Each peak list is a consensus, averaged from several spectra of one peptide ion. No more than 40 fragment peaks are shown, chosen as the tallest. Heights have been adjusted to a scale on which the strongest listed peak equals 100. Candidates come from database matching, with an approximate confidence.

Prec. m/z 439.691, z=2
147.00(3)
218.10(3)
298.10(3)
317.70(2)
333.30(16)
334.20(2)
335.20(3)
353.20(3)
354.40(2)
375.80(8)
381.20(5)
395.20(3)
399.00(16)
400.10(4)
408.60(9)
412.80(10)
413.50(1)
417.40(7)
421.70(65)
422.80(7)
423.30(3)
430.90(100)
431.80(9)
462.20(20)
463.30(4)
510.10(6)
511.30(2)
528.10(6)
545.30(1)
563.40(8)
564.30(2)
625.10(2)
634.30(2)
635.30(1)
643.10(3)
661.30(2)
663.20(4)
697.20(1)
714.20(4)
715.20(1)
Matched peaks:
y1: 147.00
y2: 218.10
b3-H2O: 298.10
y6 2+: 317.70
y3: 333.30
b4-H2O: 399.00
b4-H2O isotope: 400.10
b4: 417.40
prec-H2O 2+: 430.90
y4: 462.20
y4 isotope: 463.30
b5-H2O: 528.10
y5: 563.40
y5 isotope: 564.30
y6: 634.30
b6: 661.30
b7-H2O: 714.20
b7-H2O isotope: 715.20
ID: EDATEDAK
Probability: 0.99
Mods: none | Molecular formula: C34H55N9O18 | Calculated monoisotopic mass: 877.3665 Da | Explained intensity: 58% | From protein: PTS system glucose-specific EIICB component (ptsG, P69786)

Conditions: The biological material was derived from Escherichia coli. Fragmentation type: CID. Fragments were measured at unit resolution, so match them within 0.5 m/z.